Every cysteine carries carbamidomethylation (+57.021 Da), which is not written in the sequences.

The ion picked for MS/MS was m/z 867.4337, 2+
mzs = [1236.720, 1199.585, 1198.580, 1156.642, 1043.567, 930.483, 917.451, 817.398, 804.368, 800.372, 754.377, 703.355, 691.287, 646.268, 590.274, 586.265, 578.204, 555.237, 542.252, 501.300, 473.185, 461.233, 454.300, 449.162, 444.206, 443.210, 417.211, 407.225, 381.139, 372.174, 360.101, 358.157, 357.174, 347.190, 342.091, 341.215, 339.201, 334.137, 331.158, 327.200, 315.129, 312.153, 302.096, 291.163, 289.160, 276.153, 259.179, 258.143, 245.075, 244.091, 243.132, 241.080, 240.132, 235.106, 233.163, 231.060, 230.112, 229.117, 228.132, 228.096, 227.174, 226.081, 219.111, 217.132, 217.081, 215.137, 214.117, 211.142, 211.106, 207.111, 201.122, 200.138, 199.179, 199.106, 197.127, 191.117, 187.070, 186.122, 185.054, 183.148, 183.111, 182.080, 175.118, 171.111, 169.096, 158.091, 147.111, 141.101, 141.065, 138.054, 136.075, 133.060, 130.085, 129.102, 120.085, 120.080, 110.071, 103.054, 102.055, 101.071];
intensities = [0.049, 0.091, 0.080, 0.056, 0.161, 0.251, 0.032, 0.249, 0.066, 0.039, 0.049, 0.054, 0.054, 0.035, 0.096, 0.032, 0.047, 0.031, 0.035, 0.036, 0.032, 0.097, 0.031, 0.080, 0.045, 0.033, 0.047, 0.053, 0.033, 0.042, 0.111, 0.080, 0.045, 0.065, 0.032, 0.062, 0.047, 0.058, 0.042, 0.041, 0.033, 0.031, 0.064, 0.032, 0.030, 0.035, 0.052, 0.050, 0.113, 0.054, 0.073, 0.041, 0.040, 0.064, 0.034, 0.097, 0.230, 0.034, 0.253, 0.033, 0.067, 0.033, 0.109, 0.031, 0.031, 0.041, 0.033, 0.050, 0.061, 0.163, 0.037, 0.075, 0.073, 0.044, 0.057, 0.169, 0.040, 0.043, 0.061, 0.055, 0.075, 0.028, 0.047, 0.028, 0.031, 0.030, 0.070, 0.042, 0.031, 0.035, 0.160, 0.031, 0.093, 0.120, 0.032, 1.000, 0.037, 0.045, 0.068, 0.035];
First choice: FADDELLLNIENAEK, probability 99%
Precursor error: +0.5 ppm; Matched intensity: 63%; Cleavages seen: 13 of 14; Observed mass: 1732.853 Da
Peak assignments: 102.055 -> immonium E, 120.080 -> immonium F, 129.102 -> y1-H2O, 130.085 -> y1-NH3, 147.111 -> y1, 187.070 -> internal AD, 191.117 -> a2, 199.179 -> internal LL-CO, 200.138 -> internal LN-CO, 215.137 -> internal EL-CO, 217.081 -> internal DE-CO, 219.111 -> b2, 226.081 -> internal EN-H2O, 227.174 -> internal LL, 228.132 -> internal LN, 231.060 -> internal DD, 243.132 -> internal EL, 244.091 -> internal EN, 245.075 -> internal DE, 258.143 -> y2-H2O, 276.153 -> y2, 302.096 -> internal ADD, 315.129 -> internal ENA, 334.137 -> b3, 341.215 -> internal LLN, 342.091 -> internal DDE-H2O, 347.190 -> y3, 357.174 -> internal NIE, 358.157 -> internal DEL, 360.101 -> internal DDE, 444.206 -> y4-NH3, 449.162 -> b4, 454.300 -> internal LLLN, 461.233 -> y4, 473.185 -> internal DDEL, 578.204 -> b5, 590.274 -> y5, 691.287 -> b6, 703.355 -> y6, 800.372 -> y7-NH3, 804.368 -> b7, 817.398 -> y7, 917.451 -> b8, 930.483 -> y8, 1043.567 -> y9, 1156.642 -> y10

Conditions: Sample from Brugia malayi. Protein digestion was performed with trypsin. The measurements used Q Exactive as the mass spectrometer and HCD for fragmentation.